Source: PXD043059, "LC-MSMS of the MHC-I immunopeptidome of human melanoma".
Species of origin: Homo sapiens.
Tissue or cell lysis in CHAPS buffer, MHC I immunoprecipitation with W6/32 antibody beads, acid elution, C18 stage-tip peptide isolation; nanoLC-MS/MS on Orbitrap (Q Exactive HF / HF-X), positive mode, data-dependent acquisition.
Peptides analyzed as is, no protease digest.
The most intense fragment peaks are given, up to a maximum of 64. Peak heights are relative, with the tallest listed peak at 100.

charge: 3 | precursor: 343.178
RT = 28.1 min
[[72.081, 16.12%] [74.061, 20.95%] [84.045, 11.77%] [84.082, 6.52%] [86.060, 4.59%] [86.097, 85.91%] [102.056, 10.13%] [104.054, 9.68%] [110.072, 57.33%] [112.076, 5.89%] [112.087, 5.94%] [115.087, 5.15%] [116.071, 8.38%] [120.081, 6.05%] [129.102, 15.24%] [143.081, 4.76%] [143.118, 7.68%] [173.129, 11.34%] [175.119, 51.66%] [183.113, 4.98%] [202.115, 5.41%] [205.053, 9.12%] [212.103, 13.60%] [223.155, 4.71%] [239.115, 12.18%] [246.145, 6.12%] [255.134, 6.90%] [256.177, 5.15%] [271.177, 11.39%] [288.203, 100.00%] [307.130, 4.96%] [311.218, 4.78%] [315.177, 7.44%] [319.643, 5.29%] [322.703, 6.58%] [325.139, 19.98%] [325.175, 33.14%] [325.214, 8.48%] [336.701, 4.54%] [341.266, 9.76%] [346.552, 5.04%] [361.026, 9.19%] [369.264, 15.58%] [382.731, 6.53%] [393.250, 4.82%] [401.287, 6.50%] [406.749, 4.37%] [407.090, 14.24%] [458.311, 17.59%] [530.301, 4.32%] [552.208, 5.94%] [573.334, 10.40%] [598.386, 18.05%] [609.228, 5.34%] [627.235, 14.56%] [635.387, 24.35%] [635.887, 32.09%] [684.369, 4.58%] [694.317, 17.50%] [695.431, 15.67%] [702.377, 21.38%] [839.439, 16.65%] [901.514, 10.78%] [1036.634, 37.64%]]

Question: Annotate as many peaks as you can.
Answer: Imm-T = 74.061 | Imm-E-H2O = 84.045 | Imm-L/I = 86.097 | Imm-E = 102.056 | Imm-H = 110.072 | Imm-R-NH3 = 112.087 | y1 = 175.119 | internal TH = 239.115 | y2-NH3 = 271.177 | y2 = 288.203 | y3 = 401.287 | y4 = 458.311 | b5-H2O = 552.208 | y5 = 573.334 | b6-H2O = 609.228 | b6 = 627.235 | y6-H2O = 684.369 | y6 = 702.377 | y7 = 839.439

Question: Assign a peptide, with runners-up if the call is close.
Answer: STHEDGILR, probability 0.99

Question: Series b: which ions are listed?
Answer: b6.